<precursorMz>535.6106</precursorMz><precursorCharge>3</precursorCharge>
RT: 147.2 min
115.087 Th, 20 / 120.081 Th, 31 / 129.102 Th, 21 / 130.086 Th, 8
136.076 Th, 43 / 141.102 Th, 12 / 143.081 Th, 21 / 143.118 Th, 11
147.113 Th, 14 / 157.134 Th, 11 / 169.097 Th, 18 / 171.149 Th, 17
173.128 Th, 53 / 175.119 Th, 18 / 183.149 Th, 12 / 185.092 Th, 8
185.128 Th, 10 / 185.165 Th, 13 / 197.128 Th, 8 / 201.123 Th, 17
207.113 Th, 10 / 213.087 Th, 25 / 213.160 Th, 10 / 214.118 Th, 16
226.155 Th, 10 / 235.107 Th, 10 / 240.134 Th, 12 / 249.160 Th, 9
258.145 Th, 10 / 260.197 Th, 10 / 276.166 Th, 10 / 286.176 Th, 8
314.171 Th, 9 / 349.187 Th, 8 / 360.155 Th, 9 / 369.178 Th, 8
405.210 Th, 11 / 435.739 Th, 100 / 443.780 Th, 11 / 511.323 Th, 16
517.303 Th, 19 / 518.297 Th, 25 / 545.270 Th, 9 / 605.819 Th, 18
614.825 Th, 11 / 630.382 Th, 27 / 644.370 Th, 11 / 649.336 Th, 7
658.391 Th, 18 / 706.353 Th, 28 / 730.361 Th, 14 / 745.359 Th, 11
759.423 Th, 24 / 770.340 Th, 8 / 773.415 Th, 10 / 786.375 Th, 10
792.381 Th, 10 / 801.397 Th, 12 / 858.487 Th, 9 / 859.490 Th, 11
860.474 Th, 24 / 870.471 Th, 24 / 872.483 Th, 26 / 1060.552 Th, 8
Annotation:
147.113 y1+
260.197 y2+
517.303 y4+
630.382 y5+
759.423 y6+
860.474 y7+
1060.552 y9+
614.825 y11++
143.081 b2+
214.118 b3+
545.270 b6+
745.359 b8+
129.102 y1-H2O+
130.086 y1-NH3+
605.819 y11-H2O++
115.087 a2+
240.134 internal PAA
369.178 internal PAAE
136.076 imm(Y)
Candidates, best first:
  AAAYPAAETELEQLK, probability 0.99
Elemental formula: C71H113N17O25
Calculated monoisotopic mass: 1603.8094 Da
Precursor error: +0.4 ppm
Bonds covered: 10 of 14
Precursor neutral mass: 1603.810 Da
Stretches of unproven order: P5-A6, A7-E8, E12-Q13

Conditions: Experimental condition: organism: Synechococcus; treatment: cyanophage infection. Proteolysis was carried out with trypsin. Spectra from Q Exactive, fragmentation method HCD.